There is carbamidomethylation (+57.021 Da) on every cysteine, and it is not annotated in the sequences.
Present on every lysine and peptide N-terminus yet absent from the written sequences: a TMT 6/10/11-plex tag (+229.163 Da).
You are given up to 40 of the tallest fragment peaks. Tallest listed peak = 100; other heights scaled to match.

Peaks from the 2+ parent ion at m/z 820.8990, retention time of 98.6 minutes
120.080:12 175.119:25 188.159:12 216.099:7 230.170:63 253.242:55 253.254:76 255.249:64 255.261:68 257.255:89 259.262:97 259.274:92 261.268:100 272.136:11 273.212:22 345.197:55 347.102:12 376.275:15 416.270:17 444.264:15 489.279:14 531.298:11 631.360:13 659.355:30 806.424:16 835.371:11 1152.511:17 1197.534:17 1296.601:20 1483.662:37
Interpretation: DVSQFCGEISNR
Estimated probability: 0.99
Alternatives: n/a
Modified residues: only the fixed ones | Elemental formula: C65[13C]4H110N19[15N]O24S | Calculated mass: 1639.7827 Da | Precursor mass error: +0.4 ppm | Intensity explained: 33% | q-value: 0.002 | Neutral mass: 1639.783 Da | Residues the ladder does not order: C6-E8, I9-N11
Labelled peaks:
  230.170 tag ion
  345.197 b1
  659.355 b4
  175.119 y1
  1296.601 y11
  1152.511 b8
  416.270 a2
  1197.534 y10
  806.424 b5
  444.264 b2
  489.279 y4
  631.360 a4
  347.102 int. CGE
  120.080 Imm-F
  835.371 y7
  531.298 b3
  272.136 y2-17

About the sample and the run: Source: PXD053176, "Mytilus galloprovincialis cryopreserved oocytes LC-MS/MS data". The sample is from Mytilus galloprovincialis. Experimental condition: material: oocytes; multiplexed conditions: seawater control, DMSO 1.5 M, ethylene glycol 1.5 M, each cryoprotectant with flash freezing or monitored slow freezing; fraction: 3. Proteins were proteolysed with trypsin. Instrument of acquisition: LTQ Orbitrap Elite.